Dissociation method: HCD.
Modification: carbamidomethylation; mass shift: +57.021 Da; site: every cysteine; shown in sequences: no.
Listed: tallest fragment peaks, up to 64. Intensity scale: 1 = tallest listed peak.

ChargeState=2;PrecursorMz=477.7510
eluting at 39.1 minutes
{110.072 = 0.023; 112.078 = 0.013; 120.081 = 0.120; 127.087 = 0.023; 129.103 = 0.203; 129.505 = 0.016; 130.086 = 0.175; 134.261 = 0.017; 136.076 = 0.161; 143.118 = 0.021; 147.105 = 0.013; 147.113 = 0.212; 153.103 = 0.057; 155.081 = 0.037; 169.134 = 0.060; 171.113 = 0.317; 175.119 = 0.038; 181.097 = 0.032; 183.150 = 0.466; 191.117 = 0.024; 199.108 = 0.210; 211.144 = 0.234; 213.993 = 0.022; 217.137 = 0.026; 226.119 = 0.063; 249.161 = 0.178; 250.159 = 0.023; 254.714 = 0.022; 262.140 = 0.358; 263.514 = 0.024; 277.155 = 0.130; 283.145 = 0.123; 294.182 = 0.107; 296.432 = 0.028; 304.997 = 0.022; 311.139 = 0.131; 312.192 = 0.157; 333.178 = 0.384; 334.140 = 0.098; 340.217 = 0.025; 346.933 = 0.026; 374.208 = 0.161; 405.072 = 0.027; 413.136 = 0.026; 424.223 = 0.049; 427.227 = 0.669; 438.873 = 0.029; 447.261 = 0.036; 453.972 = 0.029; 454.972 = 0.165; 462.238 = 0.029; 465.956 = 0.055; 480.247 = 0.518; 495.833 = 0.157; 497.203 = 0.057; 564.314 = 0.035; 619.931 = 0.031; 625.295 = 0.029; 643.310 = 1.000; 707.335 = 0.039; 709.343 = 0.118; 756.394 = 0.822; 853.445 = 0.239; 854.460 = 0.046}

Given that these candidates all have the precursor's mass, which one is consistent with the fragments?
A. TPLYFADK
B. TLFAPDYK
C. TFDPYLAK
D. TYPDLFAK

TPLYFADK, listed as A. Counting the matched b and y ions gives 10 for A, 3 for B, 3 for C and 3 for D.

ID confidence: 99%
Explained peaks:
Imm-F 120.08
y1-H2O 129.10
y1-NH3 130.09
Imm-Y 136.08
y1 147.11
a2 171.11
b2-H2O 181.10
int PL-CO 183.15
b2 199.11
int PL 211.14
int LY-CO 249.16
y2 262.14
int LY 277.16
int YF-CO 283.15
b3-H2O 294.18
int YF 311.14
b3 312.19
y3 333.18
int FAD 334.14
int PLY 374.21
int LYF 424.22
y7²⁺ 427.23
y4-H2O 462.24
y4 480.25
int YFAD 497.20
y5-H2O 625.30
y5 643.31
y6 756.39
y7 853.45